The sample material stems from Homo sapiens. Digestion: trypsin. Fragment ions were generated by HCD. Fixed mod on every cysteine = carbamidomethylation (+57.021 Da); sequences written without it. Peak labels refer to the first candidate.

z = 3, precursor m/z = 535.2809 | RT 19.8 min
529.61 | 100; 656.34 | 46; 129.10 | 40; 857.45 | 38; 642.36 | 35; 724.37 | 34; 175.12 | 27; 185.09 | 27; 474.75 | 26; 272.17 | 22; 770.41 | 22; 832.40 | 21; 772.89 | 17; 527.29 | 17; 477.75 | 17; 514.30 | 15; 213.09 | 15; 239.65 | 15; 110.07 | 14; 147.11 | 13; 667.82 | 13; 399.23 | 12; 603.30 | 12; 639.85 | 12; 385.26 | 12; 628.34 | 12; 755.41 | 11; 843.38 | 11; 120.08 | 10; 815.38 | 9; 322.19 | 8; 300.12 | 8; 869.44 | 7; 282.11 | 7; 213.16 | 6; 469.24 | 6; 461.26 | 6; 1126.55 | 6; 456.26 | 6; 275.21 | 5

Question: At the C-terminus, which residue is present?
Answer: Arginine (R).

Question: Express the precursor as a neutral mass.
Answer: A neutral mass of 1602.821 Da follows from (m/z − 1.00728) × 3.

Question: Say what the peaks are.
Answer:
* 120.08 = imm. F
* 175.12 = y1
* 239.65 = y3 2+
* 322.19 = y2
* 399.23 = b3
* 461.26 = y3-NH3
* 474.75 = y7 2+
* 527.29 = b4
* 529.61 = precursor-NH3 3+
* 603.30 = y9 2+
* 628.34 = a5
* 656.34 = b5
* 667.82 = y10 2+
* 724.37 = y11 2+
* 755.41 = b6
* 832.40 = y6-NH3
* 869.44 = b7
* 1126.55 = b9

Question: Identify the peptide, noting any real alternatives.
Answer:
* RLEQEVNQERFR, probability 0.99

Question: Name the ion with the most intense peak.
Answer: It is precursor-NH3 3+ at m/z 529.61: the whole peptide after loss of ammonia.

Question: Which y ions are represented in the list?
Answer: y1, y2, y3, y7, y9, y10 and y11.